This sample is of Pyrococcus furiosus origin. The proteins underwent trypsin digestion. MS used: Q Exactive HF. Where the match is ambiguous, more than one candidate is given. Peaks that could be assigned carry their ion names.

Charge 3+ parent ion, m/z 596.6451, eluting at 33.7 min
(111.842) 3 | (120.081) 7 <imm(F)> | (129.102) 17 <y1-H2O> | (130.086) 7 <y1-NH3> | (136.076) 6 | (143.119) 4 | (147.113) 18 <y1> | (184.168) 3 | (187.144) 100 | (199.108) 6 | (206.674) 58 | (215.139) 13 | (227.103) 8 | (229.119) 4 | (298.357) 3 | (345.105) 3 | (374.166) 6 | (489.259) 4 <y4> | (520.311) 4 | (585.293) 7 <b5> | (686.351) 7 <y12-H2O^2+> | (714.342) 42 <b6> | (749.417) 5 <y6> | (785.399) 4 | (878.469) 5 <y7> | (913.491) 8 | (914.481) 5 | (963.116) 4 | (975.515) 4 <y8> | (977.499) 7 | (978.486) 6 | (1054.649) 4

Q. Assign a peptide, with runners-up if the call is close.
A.
1) LREGEEVPEFIQVDK | 0.99

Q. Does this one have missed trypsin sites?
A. The peptide has 1, after R2.

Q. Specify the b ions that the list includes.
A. b5 and b6.